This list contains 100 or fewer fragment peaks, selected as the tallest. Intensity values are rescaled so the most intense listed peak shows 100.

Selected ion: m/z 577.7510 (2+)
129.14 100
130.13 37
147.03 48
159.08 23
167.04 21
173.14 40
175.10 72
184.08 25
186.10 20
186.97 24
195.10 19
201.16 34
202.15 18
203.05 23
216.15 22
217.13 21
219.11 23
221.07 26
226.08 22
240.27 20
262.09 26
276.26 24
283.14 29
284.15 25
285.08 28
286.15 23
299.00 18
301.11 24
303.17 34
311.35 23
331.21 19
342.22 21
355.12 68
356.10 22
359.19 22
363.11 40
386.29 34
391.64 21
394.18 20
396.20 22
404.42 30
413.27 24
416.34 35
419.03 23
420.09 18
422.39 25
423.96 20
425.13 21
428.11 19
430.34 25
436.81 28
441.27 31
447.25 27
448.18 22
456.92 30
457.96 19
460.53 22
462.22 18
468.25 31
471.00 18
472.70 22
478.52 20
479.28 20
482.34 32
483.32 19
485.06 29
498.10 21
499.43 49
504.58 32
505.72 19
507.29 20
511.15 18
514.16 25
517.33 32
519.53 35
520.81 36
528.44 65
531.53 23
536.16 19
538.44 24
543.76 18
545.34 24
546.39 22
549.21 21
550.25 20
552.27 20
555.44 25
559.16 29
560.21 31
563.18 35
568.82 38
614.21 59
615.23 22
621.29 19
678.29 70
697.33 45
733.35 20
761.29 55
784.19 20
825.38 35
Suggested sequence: GGSQM[+15.9949]DM[+15.9949]LQR [0.99]
Chemical formula: C43H75N15O18S2
Theoretical neutral mass: 1153.4856 Da
Precursor error: +1.6 ppm
Share of listed intensity explained: 13%
Backbone bonds with an ion: 7 of 9
Neutral mass: 1153.487 Da
Marked peaks: 175.10 y1, 184.08 b3-H2O, 303.17 y2, 416.34 y3, 520.81 y8 2+, 563.18 y4, 568.82 prec-H2O 2+, 678.29 y5, 825.38 y6

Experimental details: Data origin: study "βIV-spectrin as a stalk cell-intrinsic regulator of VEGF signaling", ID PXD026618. The origin of the sample is Mus musculus. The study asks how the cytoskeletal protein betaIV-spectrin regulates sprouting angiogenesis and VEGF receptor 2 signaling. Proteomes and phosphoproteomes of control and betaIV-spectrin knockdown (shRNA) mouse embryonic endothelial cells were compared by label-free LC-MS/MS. Sample details: material: endothelial cells. Acquisition instrument: Orbitrap Fusion Lumos. Fragment m/z values are accurate only to about 0.5.